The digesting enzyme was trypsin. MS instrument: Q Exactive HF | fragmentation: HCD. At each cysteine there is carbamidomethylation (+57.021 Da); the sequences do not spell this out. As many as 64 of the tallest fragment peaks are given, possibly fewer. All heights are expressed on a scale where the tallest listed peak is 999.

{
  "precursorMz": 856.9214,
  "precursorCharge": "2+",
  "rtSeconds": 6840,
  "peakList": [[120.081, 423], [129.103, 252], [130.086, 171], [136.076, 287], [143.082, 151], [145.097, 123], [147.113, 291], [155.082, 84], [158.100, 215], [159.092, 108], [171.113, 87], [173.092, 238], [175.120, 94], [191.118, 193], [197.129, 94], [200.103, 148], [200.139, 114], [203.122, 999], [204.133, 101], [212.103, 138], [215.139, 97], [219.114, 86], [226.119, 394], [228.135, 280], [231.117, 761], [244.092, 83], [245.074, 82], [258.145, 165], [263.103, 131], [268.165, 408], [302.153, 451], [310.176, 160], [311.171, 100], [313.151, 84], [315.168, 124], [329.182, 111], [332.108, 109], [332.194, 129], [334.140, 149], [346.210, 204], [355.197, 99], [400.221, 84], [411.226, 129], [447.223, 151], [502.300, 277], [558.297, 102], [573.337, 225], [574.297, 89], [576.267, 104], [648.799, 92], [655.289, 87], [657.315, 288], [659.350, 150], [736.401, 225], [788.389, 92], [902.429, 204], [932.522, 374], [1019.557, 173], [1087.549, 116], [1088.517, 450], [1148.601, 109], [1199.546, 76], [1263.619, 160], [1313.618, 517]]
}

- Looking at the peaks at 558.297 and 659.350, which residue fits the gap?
  It works out to 101.053, which fits threonine (T) (residue mass 101.048).

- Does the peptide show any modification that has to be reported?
  No, none to report.

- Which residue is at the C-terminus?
  Lysine, symbol K.

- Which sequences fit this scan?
  * ATLNPQWNETFTYK (prob. 99%)

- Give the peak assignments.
  1313.618: y10, 1088.517: y8, 120.081: imm. F, 268.165: b3-H2O, 147.113: y1, 657.315: y10++, 136.076: imm. Y, 129.103: y1-H2O, 173.092: b2, 902.429: y7, 130.086: y1-NH3, 310.176: y2, 659.350: y5, 411.226: y3, 145.097: a2, 329.182: internal TLN, 159.092: imm. W, 558.297: y4, 311.171: internal TLN-H2O, 788.389: y6, 648.799: y10-NH3++, 655.289: internal PQWNE, 155.082: b2-H2O, 400.221: b4, 1199.546: y9-NH3
Likely co-fragmented peptide: MVAFDESPVYAGVAQK, charge 2, m/z 856.42; its peaks: 231.117: b2, 302.153: b3, 346.210: y3, 502.300: y5, 573.337: y6, 736.401: y7, 932.522: y9, 1019.557: y10, 1148.601: y11, 1263.619: y12